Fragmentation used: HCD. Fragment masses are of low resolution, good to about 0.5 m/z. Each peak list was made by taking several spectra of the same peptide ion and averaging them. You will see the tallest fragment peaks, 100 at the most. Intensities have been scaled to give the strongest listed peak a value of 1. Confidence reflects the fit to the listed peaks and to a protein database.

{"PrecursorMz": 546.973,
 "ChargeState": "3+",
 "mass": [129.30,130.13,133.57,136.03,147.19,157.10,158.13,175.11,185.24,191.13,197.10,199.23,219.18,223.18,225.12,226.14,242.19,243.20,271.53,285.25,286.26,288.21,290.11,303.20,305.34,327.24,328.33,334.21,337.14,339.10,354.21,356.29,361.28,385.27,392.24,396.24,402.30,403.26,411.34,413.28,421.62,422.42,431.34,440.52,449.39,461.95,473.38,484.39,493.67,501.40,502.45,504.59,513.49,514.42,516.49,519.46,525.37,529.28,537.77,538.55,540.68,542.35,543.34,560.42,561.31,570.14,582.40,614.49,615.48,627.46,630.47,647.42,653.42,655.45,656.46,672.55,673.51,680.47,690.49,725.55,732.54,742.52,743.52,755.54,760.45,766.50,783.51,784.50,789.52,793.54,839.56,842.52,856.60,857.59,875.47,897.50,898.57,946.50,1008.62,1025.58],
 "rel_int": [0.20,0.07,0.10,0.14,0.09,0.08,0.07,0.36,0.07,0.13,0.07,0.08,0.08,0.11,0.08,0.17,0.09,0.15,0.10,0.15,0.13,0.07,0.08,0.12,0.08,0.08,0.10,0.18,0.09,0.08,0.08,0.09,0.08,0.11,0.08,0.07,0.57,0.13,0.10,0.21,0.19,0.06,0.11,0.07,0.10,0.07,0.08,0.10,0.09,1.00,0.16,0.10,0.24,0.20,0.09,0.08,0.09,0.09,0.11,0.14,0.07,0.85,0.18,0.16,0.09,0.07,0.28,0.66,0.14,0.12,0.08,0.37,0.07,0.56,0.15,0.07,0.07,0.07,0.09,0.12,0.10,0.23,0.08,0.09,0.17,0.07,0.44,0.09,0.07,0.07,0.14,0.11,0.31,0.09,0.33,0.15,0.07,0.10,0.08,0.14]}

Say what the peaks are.
175.11 → y1
303.20 → y2
402.30 → y3
501.40 → y4
614.49 → y5
742.52 → y6
856.60 → y7
285.25 → b2
413.28 → b3
542.35 → b4
655.45 → b5
328.33 → b5++
783.51 → b6
392.24 → b6++
897.50 → b7
449.39 → b7++
1025.58 → b8
513.49 → b8++
570.14 → b9++
157.10 → y1-H2O
396.24 → b3-NH3
525.37 → b4-NH3
766.50 → b6-NH3
627.46 → a5
385.27 → a3 or y3-NH3
403.26 → y3 isotope
502.45 → y4 isotope
543.34 → b4 isotope
615.48 → y5 isotope
656.46 → b5 isotope
743.52 → y6 isotope
784.50 → b6 isotope
857.59 → y7 isotope
898.57 → b7 isotope

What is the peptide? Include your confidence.
1. RQQELQNQLVVQR	0.99

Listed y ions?
y1, y2, y3, y4, y5, y6 and y7.